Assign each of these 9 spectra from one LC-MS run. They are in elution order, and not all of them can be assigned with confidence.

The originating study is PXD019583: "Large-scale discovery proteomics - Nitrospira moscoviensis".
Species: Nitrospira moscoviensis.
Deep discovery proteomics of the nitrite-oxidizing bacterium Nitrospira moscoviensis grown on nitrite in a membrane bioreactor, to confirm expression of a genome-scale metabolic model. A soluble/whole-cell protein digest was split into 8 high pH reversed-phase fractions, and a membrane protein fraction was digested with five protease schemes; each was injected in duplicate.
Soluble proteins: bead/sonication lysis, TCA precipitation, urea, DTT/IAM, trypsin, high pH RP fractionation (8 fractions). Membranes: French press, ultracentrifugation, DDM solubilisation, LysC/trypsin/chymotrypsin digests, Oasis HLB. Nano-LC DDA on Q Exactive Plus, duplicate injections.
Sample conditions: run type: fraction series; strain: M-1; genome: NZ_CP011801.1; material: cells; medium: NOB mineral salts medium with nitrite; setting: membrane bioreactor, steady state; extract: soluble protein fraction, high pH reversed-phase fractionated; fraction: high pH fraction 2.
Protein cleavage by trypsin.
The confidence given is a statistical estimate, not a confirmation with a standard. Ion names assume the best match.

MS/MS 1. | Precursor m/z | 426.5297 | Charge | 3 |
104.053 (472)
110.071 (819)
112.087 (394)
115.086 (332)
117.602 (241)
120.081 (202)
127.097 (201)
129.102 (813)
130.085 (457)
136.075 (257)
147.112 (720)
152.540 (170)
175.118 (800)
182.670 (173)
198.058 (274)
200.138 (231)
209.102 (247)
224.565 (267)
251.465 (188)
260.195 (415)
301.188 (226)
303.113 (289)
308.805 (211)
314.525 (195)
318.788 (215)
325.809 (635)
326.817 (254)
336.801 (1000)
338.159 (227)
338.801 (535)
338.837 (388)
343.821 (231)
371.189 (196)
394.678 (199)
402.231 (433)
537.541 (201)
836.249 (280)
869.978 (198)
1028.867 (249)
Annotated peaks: nothing assigned
Candidate: unknown

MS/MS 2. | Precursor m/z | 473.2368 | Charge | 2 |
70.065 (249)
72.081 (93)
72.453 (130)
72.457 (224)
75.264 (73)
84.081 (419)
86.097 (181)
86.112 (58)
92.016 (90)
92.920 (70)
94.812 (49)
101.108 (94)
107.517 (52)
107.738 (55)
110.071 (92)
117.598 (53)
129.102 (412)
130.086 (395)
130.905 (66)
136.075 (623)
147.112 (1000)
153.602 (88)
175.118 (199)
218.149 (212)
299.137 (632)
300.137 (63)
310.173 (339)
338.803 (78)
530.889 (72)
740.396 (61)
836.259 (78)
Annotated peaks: nothing assigned
Candidate: unassigned

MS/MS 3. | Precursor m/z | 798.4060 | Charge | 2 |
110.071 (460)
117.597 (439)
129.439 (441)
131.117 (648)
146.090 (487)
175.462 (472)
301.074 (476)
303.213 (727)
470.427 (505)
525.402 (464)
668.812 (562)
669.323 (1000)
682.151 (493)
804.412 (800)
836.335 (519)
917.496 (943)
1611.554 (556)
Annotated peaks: y12-NH3++ at 669.323 | y8 at 917.496 | y7 at 804.412 | y2 at 303.213 | imm. H at 110.071
Candidate: LQQDGHIEVTGDRK
Chance of being right: 60%
Other candidates: n/a

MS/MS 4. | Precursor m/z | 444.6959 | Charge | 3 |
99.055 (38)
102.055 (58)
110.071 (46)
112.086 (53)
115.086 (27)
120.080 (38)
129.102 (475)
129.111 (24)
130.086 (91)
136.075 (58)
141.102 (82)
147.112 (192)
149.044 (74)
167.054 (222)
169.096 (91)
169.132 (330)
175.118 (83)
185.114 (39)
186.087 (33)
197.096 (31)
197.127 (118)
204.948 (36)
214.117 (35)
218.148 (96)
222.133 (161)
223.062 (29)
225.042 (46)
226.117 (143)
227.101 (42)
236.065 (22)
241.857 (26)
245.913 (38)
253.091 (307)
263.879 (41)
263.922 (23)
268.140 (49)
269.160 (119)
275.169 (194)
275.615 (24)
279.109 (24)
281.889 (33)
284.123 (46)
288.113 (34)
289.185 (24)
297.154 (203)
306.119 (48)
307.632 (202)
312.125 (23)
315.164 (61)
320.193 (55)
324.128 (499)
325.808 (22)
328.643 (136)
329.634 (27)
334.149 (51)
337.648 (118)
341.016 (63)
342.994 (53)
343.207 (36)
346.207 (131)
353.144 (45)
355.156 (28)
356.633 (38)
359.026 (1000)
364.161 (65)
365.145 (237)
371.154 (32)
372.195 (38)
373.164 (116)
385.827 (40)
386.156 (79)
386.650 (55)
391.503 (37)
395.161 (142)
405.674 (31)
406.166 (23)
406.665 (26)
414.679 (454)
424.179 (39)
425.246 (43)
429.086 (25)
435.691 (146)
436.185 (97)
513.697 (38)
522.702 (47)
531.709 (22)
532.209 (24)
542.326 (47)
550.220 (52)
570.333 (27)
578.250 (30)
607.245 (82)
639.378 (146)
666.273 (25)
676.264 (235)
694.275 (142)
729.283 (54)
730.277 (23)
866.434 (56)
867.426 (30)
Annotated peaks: nothing assigned
Candidate: unidentified
Several fragments fit a peptide of similar m/z: DHAPEGSPVPAGAK, 3+, precursor 444.89. Ions: y1 at 147.112 | y2 at 218.148 | b2 at 253.091 | y3 at 275.169 | b3 at 324.128 | y4 at 346.207 | y6 at 542.326 | b6 at 607.245 | y7 at 639.378 | b7 at 694.275

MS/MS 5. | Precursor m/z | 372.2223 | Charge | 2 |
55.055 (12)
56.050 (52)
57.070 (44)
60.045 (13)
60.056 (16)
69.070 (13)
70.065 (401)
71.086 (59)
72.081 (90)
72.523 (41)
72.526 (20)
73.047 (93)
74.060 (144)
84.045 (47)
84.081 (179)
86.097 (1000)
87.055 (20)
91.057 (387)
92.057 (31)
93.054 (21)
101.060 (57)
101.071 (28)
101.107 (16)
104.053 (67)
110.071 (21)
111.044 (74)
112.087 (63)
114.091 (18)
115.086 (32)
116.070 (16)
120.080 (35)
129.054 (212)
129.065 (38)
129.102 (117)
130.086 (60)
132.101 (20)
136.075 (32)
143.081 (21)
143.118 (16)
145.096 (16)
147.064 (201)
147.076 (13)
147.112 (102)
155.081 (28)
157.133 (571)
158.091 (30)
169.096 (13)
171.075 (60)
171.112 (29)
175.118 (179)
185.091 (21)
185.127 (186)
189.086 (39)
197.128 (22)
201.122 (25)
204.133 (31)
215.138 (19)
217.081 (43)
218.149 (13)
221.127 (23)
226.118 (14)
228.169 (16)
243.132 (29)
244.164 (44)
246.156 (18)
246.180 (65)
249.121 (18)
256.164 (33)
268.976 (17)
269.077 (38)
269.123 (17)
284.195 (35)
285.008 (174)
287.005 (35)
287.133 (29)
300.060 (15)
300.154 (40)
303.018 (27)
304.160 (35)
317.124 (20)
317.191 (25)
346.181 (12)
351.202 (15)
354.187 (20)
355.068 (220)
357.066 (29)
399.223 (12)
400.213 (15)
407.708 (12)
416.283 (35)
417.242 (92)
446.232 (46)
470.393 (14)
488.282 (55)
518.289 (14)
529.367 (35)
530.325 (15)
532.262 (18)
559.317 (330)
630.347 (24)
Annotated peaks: imm. L/I at 86.097 | a2 at 157.133 | y5 at 559.317 | b2 at 185.127 | y1 at 175.118 | imm. R-NH3 at 112.087 | imm. E-H2O at 84.045 | y4 at 446.232 | y1-NH3 at 158.091 | y3 at 317.191 | y6 at 630.347 | y2 at 246.156
Candidate: LAIEAAR
Chance of being right: 55%
Other candidates: LAALEAR (confidence 30%)
The evidence is split between these peptides.

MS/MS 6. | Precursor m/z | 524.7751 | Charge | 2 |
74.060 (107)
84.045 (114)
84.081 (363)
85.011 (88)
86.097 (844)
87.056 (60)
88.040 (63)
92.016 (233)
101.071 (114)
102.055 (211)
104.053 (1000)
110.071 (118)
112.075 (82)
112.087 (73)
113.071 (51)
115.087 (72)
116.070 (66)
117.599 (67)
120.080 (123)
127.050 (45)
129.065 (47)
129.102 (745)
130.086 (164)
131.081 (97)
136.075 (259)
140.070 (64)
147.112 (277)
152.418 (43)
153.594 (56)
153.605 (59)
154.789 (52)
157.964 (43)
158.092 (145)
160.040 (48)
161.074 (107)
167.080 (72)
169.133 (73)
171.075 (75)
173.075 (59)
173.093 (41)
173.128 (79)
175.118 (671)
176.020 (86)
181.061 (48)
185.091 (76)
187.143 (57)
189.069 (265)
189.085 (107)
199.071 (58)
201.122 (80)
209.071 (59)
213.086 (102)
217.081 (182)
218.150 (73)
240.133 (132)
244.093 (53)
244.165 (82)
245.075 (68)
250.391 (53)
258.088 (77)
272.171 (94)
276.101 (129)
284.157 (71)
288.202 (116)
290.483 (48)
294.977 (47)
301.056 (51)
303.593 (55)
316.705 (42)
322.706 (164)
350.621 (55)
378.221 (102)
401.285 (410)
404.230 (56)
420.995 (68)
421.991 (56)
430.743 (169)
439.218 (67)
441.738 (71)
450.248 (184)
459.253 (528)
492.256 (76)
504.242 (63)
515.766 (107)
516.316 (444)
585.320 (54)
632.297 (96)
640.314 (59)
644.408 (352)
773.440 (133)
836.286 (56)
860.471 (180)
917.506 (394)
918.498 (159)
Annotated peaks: nothing assigned
Candidate: unidentified

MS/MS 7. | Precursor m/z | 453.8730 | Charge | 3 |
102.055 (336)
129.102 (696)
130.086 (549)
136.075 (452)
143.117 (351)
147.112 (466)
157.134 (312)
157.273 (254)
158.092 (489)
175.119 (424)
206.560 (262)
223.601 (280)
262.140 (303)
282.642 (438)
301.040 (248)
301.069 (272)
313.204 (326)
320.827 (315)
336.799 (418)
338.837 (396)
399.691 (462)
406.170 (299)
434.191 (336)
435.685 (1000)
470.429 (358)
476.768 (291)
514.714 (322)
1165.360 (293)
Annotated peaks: nothing assigned
Candidate: not identified

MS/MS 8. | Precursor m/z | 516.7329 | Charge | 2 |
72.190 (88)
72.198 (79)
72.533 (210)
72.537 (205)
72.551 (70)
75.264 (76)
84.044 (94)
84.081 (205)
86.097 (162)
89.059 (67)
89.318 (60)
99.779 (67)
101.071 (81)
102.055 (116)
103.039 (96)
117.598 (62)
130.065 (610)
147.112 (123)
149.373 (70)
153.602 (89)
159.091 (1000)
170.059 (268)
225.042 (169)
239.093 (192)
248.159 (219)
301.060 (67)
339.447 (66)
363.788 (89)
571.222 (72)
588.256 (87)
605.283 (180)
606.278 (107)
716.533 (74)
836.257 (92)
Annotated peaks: nothing assigned
Candidate: unassigned

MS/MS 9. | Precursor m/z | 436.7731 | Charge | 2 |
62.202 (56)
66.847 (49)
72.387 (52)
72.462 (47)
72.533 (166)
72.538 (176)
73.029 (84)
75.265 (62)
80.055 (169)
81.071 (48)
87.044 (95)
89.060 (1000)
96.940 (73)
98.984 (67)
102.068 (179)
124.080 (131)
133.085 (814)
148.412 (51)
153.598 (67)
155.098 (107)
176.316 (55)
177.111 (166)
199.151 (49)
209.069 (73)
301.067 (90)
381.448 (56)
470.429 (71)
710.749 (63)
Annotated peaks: nothing assigned
Candidate: unidentified